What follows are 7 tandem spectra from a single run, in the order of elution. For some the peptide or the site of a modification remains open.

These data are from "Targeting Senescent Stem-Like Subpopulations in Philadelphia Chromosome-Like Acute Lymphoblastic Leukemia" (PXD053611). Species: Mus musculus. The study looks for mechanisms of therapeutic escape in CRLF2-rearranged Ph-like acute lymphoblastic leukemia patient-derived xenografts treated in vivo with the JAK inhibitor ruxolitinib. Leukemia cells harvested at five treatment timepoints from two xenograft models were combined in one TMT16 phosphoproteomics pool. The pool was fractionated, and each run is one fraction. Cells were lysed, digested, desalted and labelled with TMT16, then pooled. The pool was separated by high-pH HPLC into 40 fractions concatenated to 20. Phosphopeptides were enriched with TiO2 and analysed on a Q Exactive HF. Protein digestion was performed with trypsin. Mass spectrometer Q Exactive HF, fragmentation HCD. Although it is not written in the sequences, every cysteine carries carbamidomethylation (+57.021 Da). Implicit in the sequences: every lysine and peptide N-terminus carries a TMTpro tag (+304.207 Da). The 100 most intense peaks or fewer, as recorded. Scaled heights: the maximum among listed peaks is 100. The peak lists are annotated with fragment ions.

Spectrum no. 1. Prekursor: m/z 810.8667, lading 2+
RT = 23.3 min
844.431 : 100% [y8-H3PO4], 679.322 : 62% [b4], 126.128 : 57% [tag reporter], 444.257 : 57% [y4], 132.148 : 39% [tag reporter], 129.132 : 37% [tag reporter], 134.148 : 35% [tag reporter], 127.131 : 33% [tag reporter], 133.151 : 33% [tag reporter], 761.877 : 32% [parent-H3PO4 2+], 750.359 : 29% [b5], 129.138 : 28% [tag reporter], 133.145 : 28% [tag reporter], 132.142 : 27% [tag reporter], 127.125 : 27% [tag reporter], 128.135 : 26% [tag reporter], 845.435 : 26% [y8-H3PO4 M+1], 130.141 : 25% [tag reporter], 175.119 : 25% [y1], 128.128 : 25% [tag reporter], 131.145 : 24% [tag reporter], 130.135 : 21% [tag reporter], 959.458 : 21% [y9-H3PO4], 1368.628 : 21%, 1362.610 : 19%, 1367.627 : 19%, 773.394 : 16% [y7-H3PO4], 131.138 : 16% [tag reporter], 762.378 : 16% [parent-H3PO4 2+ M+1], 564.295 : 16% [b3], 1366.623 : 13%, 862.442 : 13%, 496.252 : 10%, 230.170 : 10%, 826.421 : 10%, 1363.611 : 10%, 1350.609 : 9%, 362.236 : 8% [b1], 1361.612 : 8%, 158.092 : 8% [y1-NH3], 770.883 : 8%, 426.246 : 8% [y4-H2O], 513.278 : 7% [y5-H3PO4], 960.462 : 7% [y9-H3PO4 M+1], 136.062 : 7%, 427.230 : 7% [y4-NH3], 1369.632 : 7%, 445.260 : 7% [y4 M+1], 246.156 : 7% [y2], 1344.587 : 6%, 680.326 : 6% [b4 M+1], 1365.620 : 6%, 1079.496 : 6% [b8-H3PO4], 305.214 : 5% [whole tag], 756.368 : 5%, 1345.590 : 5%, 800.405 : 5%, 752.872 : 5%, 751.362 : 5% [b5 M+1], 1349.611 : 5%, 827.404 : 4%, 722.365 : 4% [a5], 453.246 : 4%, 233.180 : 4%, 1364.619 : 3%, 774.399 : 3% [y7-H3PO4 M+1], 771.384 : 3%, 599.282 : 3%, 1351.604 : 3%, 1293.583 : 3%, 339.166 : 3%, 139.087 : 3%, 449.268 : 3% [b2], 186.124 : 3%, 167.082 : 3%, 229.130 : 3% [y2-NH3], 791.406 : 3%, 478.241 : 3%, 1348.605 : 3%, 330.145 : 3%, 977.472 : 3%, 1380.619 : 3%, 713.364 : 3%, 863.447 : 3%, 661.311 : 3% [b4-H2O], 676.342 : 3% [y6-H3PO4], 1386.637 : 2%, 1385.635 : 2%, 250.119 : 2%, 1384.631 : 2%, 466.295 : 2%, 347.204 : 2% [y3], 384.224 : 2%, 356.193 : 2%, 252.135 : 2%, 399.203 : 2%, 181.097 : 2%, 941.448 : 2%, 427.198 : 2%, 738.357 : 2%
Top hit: GSDDAPYS[Phospho]PTAR
Match probability: 99%
PTMs: phosphorylation on S8
Bond coverage: 9 of 11
Residues whose order the peaks leave open: P6-S8

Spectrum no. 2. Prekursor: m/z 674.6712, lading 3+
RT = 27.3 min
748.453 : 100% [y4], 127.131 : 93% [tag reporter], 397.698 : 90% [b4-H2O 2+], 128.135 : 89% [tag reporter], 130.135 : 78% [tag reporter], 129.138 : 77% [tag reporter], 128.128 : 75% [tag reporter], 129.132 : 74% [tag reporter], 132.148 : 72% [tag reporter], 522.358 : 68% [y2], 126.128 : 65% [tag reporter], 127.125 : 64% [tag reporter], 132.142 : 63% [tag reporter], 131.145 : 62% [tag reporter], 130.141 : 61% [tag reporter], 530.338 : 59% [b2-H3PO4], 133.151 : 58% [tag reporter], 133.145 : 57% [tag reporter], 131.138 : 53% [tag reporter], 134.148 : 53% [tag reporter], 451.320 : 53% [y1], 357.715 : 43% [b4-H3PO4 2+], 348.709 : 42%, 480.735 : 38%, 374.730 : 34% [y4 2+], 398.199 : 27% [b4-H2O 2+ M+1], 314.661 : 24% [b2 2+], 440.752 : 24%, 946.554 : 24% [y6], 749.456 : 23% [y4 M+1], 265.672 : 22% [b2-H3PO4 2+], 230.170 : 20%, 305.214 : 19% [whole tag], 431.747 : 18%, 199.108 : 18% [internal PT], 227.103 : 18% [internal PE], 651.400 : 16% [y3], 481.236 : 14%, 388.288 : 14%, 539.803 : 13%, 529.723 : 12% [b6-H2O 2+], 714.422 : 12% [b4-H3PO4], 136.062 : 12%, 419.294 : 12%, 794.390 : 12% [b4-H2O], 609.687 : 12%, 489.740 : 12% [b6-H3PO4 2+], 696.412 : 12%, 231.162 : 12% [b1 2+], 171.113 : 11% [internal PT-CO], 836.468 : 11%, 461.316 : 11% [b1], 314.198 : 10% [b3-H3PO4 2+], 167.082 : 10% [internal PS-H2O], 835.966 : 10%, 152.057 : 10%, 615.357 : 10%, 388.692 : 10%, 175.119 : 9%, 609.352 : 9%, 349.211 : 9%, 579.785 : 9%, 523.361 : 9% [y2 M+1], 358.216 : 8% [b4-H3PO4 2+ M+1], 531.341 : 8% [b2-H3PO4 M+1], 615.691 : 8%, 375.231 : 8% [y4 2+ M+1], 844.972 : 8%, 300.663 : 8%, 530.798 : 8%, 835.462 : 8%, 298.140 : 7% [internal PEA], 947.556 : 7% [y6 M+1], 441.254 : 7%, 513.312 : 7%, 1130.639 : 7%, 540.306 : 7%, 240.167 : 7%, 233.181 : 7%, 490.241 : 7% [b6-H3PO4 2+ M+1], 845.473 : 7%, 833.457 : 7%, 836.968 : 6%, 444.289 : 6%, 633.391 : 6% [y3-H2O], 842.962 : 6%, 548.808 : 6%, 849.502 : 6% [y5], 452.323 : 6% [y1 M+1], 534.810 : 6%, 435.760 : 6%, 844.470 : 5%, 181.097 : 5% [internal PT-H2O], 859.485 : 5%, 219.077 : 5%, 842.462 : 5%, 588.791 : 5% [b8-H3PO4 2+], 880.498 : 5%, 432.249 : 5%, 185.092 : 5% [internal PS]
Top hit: RS[Phospho]PSPS[Phospho]PTPEAK
Match probability: 85%
Alternative assignments: RS[Phospho]PS[Phospho]PSPTPEAK, 5%
These differ only in where the modification sits.
PTMs: phosphorylation on S2 and phosphorylation on S6
Bond coverage: 8 of 11
Residues whose order the peaks leave open: P3-S6

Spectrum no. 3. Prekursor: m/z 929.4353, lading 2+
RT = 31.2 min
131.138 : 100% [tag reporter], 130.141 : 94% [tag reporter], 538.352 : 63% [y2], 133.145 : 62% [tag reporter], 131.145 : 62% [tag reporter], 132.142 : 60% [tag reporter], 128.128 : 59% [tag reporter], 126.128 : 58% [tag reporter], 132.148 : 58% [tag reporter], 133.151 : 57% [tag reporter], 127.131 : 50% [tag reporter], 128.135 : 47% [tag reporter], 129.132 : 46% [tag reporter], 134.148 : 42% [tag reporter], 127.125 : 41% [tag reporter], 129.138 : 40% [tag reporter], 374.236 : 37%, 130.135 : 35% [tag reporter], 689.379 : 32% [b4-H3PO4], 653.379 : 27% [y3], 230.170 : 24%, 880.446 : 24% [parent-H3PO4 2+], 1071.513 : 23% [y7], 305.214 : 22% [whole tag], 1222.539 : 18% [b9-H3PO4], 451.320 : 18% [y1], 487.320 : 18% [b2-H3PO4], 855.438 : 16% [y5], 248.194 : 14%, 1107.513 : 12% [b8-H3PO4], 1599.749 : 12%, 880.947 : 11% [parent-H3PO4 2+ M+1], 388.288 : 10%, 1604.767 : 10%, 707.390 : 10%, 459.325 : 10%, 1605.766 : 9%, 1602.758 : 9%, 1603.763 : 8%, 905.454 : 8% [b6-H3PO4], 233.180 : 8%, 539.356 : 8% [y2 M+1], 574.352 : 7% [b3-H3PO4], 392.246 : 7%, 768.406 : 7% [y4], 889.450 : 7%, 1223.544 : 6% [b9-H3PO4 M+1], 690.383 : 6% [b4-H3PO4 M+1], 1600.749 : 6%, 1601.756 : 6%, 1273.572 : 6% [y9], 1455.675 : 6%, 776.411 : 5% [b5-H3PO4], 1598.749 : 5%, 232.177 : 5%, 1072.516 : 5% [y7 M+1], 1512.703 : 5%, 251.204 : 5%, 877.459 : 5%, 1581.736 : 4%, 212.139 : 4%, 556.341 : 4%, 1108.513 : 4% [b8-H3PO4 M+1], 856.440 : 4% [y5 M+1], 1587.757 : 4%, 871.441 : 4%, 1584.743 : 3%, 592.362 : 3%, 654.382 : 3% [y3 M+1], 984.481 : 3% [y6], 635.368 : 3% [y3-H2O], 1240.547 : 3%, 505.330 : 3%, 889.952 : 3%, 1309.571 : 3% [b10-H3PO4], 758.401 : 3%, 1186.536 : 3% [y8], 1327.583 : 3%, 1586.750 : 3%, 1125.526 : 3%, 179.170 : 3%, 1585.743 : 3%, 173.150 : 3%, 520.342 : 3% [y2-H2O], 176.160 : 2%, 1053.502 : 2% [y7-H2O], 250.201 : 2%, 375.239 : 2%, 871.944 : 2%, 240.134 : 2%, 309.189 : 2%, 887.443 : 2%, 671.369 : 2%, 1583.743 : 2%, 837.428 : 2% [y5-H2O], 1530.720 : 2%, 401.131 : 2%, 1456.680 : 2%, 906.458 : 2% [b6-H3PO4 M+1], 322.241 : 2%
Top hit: S[Phospho]LSDSESDDSK
Match probability: 65%
Alternative assignments: SLS[Phospho]DSESDDSK, 15%; SLSDS[Phospho]ESDDSK, 15%
These differ only in where the modification sits.

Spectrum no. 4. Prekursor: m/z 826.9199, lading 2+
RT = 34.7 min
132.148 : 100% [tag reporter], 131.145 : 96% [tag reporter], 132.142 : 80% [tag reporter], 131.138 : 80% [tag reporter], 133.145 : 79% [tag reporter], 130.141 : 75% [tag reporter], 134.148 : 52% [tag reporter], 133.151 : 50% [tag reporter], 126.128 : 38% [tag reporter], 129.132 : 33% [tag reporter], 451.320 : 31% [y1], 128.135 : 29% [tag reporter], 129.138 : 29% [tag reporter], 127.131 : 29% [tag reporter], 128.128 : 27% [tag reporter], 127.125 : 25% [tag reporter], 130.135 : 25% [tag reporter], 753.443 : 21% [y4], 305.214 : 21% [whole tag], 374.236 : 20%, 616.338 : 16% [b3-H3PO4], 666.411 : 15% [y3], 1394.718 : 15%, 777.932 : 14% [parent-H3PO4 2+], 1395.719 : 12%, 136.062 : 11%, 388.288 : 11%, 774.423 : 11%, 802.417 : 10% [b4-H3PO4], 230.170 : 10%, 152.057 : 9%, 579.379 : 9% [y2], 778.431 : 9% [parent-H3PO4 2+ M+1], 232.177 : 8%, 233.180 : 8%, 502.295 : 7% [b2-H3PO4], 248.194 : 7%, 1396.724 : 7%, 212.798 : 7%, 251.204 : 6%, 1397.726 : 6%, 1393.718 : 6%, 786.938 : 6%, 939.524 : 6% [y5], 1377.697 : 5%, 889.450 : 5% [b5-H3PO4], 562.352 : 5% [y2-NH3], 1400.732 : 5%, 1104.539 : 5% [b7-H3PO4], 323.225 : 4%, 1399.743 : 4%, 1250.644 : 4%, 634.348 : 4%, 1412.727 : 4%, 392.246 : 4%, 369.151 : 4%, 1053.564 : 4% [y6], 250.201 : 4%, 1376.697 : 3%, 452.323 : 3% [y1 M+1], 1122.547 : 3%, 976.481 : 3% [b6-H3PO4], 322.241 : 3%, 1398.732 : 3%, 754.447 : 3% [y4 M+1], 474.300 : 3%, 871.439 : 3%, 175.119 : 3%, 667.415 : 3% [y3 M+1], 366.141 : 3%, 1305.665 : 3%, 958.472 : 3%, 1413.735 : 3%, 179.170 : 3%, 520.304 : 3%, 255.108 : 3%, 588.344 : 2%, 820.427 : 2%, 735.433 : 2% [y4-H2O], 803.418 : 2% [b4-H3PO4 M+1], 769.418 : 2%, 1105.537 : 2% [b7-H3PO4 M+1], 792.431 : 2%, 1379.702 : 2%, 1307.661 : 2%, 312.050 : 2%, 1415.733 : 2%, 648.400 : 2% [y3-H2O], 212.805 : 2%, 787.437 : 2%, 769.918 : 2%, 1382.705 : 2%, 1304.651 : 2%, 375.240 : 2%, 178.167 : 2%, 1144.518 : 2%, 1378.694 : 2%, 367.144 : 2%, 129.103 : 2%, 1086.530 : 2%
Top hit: S[Phospho]QNWSSQK
Match probability: 99%
PTMs: phosphorylation on S1
Bond coverage: 6 of 7
Residues whose order the peaks leave open: S1-Q2

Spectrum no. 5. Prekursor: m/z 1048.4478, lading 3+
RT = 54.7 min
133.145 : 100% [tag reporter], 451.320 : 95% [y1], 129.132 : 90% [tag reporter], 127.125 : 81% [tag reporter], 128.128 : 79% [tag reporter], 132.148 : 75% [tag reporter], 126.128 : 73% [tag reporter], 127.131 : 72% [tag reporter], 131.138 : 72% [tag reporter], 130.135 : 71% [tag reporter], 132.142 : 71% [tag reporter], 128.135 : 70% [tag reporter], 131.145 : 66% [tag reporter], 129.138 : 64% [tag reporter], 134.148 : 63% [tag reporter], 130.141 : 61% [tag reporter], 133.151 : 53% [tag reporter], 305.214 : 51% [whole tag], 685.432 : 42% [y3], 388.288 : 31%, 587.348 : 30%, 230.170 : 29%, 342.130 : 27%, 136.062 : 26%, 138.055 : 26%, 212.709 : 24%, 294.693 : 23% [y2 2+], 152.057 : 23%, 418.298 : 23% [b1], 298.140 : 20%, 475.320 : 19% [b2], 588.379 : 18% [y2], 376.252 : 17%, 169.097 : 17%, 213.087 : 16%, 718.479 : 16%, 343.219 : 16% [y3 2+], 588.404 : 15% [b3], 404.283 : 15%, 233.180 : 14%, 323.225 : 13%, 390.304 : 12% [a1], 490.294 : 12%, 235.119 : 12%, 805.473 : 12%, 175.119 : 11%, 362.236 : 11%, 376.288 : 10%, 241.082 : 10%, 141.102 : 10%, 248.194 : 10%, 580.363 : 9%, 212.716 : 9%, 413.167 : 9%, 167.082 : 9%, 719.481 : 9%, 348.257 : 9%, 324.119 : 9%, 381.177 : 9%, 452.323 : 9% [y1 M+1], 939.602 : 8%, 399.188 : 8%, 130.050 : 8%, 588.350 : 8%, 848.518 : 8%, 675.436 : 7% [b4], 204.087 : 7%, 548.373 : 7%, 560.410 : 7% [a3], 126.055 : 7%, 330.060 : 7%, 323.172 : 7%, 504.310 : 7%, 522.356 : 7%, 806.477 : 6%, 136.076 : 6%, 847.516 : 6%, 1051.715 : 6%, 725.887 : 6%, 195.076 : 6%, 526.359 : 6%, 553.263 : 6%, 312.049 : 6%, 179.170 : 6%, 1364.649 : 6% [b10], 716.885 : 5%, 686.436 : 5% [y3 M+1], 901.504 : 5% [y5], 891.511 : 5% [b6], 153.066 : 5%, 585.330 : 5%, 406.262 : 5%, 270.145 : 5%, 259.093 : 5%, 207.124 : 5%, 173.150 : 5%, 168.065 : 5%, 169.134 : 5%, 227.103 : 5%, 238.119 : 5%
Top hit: IGISSEENDDNS[Phospho]DES[Phospho]ADSEPHK
Match probability: 98%
PTMs: phosphorylation on S12 and phosphorylation on S15
Bond coverage: 10 of 21
Residues whose order the peaks leave open: S5-E6, E7-D10, N11-D17, S18-E19

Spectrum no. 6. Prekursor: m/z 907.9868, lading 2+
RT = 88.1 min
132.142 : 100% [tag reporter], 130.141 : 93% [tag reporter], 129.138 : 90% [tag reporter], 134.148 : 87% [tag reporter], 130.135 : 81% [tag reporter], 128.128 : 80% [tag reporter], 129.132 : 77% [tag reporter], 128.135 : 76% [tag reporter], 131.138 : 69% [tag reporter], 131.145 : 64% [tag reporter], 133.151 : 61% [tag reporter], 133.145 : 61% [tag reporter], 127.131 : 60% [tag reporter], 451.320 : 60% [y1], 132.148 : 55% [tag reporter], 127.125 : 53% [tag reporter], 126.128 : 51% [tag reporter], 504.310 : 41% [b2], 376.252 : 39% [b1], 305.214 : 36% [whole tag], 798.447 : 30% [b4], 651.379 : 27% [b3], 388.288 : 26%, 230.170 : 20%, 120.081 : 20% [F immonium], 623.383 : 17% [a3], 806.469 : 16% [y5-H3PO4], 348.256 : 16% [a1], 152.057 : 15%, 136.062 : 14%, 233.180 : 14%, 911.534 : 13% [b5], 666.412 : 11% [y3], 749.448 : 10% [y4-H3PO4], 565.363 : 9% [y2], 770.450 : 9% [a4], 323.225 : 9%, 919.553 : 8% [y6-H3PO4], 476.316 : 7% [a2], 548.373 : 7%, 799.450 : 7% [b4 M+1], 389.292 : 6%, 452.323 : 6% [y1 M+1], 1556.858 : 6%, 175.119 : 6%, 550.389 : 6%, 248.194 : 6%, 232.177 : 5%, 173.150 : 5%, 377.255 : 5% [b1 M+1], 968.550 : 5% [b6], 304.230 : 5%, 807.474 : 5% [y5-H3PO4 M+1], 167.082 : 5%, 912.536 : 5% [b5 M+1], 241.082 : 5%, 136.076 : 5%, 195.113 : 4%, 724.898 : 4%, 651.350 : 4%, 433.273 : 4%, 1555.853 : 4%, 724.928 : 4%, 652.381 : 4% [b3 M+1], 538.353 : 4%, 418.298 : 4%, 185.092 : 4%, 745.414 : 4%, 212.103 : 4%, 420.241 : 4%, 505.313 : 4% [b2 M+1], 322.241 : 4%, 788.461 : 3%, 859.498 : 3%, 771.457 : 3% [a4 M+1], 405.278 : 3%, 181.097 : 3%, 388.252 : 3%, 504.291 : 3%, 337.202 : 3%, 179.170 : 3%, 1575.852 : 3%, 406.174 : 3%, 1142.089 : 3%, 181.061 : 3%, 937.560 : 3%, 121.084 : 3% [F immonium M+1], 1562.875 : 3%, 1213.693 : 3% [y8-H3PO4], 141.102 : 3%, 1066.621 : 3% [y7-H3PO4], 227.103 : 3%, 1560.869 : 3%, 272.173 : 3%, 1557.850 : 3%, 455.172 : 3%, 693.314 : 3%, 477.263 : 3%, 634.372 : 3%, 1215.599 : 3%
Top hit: AQFFLGT[Phospho]TNK
Match probability: 98%
PTMs: phosphorylation on T7
Bond coverage: 9 of 9
Residues whose order the peaks leave open: none

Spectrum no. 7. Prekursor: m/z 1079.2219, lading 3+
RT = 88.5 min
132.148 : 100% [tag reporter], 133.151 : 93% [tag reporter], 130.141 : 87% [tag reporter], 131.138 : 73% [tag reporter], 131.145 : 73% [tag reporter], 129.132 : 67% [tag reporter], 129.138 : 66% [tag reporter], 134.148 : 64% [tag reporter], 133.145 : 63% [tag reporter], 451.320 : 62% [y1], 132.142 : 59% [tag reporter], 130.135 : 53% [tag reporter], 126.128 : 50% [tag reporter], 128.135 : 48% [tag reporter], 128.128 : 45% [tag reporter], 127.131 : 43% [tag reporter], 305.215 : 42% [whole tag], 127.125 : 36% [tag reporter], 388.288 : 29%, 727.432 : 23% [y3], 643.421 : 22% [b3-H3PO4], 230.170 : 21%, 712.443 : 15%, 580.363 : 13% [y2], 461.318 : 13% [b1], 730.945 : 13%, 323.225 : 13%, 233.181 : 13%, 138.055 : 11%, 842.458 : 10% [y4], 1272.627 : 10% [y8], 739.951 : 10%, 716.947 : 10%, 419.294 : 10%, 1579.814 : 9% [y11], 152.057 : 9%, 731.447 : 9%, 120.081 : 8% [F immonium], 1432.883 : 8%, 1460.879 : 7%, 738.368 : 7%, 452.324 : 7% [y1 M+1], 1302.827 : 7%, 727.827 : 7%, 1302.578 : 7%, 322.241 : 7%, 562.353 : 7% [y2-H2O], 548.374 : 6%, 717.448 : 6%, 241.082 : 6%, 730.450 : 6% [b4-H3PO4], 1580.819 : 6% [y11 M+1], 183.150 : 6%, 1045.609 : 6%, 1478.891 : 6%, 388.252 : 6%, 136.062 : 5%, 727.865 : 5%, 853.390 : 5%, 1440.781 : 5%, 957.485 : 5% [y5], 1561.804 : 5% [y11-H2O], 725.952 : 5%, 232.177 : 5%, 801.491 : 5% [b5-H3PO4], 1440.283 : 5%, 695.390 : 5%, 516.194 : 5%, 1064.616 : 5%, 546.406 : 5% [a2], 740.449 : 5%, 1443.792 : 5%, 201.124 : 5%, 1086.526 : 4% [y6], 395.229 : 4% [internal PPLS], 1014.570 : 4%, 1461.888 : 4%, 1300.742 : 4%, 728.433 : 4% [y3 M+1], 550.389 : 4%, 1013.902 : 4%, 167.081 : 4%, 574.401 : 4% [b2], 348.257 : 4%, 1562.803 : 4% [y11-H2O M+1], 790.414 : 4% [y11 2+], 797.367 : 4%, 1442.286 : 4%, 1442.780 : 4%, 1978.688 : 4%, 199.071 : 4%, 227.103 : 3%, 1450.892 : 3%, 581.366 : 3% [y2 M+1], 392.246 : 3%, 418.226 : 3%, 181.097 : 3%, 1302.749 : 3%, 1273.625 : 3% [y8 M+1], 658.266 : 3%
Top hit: RLS[Phospho]SAS[Phospho]TGKPPLSVEDDFEK
Match probability: 30%
Alternative assignments: RLS[Phospho]SAST[Phospho]GKPPLSVEDDFEK, 25%; RLSS[Phospho]AS[Phospho]TGKPPLSVEDDFEK, 20%; RLSS[Phospho]AST[Phospho]GKPPLSVEDDFEK, 15%
These differ only in where the modification sits.